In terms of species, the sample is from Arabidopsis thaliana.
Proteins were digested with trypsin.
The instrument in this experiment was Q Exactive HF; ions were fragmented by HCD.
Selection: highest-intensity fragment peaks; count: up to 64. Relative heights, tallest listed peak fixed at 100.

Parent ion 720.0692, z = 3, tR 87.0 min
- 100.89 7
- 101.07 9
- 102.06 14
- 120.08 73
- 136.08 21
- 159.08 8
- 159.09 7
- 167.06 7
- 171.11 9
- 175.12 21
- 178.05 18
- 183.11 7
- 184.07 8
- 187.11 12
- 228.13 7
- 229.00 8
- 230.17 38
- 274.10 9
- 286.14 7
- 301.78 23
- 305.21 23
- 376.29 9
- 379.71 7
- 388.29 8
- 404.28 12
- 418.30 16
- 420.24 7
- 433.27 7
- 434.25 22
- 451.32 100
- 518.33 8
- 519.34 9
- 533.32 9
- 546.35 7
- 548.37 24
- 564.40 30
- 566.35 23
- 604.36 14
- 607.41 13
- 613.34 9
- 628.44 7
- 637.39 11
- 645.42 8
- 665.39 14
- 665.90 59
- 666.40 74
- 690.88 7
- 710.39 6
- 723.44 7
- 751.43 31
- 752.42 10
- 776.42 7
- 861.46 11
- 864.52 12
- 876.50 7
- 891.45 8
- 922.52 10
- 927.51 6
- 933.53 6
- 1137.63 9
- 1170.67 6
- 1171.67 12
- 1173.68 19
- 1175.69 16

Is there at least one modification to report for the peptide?
Yes, this peptide carries a TMTpro tag on the N-terminus and a TMTpro tag on K15.

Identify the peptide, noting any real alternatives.
(tmtpro)-EIGFISADVGLDADK(tmtpro)
Chance of being right: 0.99

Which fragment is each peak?
451.32 y1+ +K(tmtpro), 566.35 y2+ +D, 637.39 y3+ +A, 752.42 y4+ +D, 922.52 y6+ +GL, 434.25 b1+ +(tmtpro)-E, 604.36 b3+ +IG, 751.43 b4+ +F, 864.52 b5+ +I, 1137.63 b8+ +SAD, 933.53 b6-H2O+, 519.34 a2+, 723.44 a4+, 274.10 SAD internal, 286.14 ADV internal, 102.06 Imm-E, 120.08 Imm-F, 305.21 tag ion